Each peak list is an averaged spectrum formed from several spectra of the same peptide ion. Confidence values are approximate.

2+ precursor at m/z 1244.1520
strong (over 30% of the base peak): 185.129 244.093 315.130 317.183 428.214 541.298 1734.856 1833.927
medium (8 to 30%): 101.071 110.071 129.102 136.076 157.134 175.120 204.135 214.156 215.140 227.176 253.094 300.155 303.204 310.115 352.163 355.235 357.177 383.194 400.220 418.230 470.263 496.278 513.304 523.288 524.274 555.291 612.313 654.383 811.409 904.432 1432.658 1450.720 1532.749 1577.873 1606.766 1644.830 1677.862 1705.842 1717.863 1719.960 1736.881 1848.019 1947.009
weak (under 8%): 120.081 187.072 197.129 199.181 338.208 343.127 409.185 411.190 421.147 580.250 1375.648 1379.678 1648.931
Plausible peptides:
* IADQLIVGGGIANTFIAAQGHDVGK and a sodium ion in place of a proton (+21.982 Da), position not fixed by the fragments (prob. 99%)
Organism: Escherichia coli
Assignments:
101.071 → Imm-Q
110.071 → Imm-H
120.081 → Imm-F
129.102 → y1-H2O
157.134 → a2
185.129 → b2
187.072 → AD internal
199.181 → LI-CO internal
204.135 → y2
227.176 → LI internal
244.093 → DQ internal
300.155 → b3
303.204 → y3
315.130 → ADQ internal
355.235 → QLI internal
357.177 → DQL internal
400.220 → a4
411.190 → b4-NH3
428.214 → b4
470.263 → DQLI internal
513.304 → a5
523.288 → b5-H2O
524.274 → b5-NH3
541.298 → b5
654.383 → b6
904.432 → y9
1379.678 → y13
1450.720 → y14
1734.856 → y18
1833.927 → y19
1947.009 → y20

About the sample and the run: Taxon: Escherichia coli. For these spectra the fragmentation method was HCD.